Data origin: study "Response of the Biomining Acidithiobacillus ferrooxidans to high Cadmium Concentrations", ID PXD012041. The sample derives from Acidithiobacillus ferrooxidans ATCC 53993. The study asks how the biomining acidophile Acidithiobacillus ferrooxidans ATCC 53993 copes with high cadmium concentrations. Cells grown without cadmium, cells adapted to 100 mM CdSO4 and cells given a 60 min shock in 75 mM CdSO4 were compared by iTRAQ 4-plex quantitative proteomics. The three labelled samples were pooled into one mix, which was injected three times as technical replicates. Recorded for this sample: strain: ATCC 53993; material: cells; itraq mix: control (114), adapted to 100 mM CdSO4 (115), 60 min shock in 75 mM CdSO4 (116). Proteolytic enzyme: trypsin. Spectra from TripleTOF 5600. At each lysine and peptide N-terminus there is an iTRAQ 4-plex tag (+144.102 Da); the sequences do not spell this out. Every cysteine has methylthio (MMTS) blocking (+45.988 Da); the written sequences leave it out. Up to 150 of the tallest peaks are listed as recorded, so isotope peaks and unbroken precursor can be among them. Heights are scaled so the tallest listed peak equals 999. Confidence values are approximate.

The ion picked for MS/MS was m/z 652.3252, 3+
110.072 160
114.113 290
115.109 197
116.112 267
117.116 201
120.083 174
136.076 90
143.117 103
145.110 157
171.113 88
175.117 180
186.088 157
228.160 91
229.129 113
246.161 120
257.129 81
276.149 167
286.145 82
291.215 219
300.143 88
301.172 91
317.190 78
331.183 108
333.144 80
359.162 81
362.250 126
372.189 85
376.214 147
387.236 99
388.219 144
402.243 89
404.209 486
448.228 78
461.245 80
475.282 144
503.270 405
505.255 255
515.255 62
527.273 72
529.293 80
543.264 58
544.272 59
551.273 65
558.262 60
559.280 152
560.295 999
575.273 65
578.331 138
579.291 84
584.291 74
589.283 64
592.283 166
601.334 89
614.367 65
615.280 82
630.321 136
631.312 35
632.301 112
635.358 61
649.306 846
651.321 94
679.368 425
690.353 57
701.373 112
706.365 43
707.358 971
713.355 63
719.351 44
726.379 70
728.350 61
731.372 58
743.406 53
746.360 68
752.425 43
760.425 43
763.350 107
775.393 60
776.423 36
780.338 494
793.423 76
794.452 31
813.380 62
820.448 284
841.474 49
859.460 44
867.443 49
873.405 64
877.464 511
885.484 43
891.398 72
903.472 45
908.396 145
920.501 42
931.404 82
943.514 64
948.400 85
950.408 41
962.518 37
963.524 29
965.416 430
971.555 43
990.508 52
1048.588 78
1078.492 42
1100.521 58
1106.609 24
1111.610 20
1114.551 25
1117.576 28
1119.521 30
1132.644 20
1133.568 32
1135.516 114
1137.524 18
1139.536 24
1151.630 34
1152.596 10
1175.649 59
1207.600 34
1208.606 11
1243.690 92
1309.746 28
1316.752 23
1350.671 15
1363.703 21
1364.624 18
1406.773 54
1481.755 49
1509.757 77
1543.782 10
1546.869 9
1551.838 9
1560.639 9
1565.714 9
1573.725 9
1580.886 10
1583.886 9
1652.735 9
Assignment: MQVGFIGLGQMGSGMAAR [99%]
PTMs: only the fixed ones
Precursor error: -8.7 ppm
Intensity explained: 58%
Bond coverage: 16 of 17
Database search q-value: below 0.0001
Source protein: NAD(P)-dependent oxidoreductase (DN052_07925, A0A2W1KPB3)
Residues: 1-18
Assigned peaks:
- 175.117: y1 +R
- 317.190: y3 +AA
- 448.228: y4 +M
- 505.255: y5 +G
- 592.283: y6 +S
- 649.306: y7 +G
- 780.338: y8 +M
- 908.396: y9 +Q
- 965.416: y10 +G
- 1078.492: y11 +L
- 1135.516: y12 +G
- 276.149: b1 +M
- 404.209: b2 +Q
- 503.270: b3 +V
- 560.295: b4 +G
- 707.358: b5 +F
- 820.448: b6 +I
- 877.464: b7 +G
- 1175.649: b10 +LGQ
- 1363.703: b12 +MG
- 229.129: y2-NH3
- 891.398: y9-NH3
- 948.400: y10-NH3
- 543.264: b4-NH3
- 690.353: b5-NH3
- 859.460: b7-H2O
- 376.214: a2
- 475.282: a3
- 679.368: a5
- 120.083: immonium F
- 114.113: reporter
- 115.109: reporter
- 116.112: reporter
- 117.116: reporter